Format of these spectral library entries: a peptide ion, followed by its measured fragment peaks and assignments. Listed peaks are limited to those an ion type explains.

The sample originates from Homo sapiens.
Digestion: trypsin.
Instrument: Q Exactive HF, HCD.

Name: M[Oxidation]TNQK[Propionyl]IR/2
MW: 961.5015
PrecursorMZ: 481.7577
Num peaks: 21
74.061 197 T immonium
84.045 221 Q-17 immonium
86.097 128 L/I immonium
87.056 65 N immonium
112.087 129 R-17 immonium
158.093 86 y1-17
175.120 999 y1
185.093 73 b2-64
221.095 208 a2
249.092 276 b2
288.203 354 y2
363.138 59 b3
399.234 121 y6-18(2+)
472.327 454 y3
472.753 73 precursor-18(2+)
473.237 57 precursor-17(2+)
583.359 123 y4-17
600.382 432 y4
697.399 97 y5-17
714.425 791 y5
815.467 238 y6
Conf.: very likely, 90%

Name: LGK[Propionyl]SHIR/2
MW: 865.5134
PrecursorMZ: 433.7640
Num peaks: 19
86.097 999 L/I immonium
110.072 35 H immonium
112.088 23 R-17 immonium
143.119 61 a2
171.114 98 b2
175.120 313 y1
242.150 37 int. GK[Propionyl]
288.204 157 y2
348.713 283 y5(2+)
355.235 156 b3
368.217 31 y6-18(2+)
377.224 546 y6(2+)
425.263 182 y3
466.242 24 int. GK[Propionyl]SH
512.295 538 y4
551.331 34 a5
579.326 46 b5
696.417 148 y5
753.439 318 y6
Conf.: very likely, 85%
Competing matches: LGK[Propionyl]SHLR, long shot, 5%